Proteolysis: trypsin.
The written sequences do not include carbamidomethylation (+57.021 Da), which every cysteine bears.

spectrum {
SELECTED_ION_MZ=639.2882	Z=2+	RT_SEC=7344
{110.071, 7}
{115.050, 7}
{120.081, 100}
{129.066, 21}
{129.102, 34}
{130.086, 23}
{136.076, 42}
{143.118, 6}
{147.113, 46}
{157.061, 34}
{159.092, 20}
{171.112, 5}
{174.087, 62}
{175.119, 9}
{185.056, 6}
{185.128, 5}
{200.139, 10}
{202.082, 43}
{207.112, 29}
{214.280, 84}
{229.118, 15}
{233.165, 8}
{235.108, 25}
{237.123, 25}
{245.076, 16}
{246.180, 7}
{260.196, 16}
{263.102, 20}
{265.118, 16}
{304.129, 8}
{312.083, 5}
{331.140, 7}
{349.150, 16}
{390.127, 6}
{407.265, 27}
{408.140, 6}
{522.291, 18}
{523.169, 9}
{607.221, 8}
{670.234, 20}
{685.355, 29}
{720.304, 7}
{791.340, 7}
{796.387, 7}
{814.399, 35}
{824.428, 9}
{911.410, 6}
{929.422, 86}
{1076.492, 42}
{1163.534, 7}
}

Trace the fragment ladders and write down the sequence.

The precursor at m/z 639.2882, charge 2+, has a neutral mass of 1276.562 Da.

With water plus a proton (19.018) as the starting point, the y ladder from the C-terminus reads:
y1 147.113: +128.095 = K
y2 260.196: +113.083 = L/I
y3 407.265: +147.069 = F
y4 522.291: +115.026 = D
y5 685.355: +163.064 = Y
y6 814.399: +129.044 = E
y7 929.422: +115.023 = D
y8 1076.492: +147.070 = F
y9 1163.534: +87.042 = S
From the final y ion to the whole peptide (MH+): 114.04 = N

Series: b; read from: N-terminus; start: a proton (1.007):
b2 202.082: +201.075 = possibly N + S
b3 349.150: +147.068 = F

The matched sequence, NSFDEYDFLK, has a theoretical mass of 1276.561 Da. These steps cannot tell L from I.

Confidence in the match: 99%
Explained peaks: imm(F) = 120.081, y1-H2O = 129.102, y1-NH3 = 130.086, imm(Y) = 136.076, y1 = 147.113, a2 = 174.087, b2-NH3 = 185.056, b2 = 202.082, internal-SF-CO = 207.112, internal-SF = 235.108, internal-DE = 245.076, y2 = 260.196, internal-FD = 263.102, b3-H2O = 331.140, b3 = 349.150, internal-DEY-H2O = 390.127, y3 = 407.265, internal-DEY = 408.140, y4 = 522.291, internal-DEYD = 523.169, y5 = 685.355, y6-H2O = 796.387, y6 = 814.399, y7-H2O = 911.410, y7 = 929.422, y8 = 1076.492, y9 = 1163.534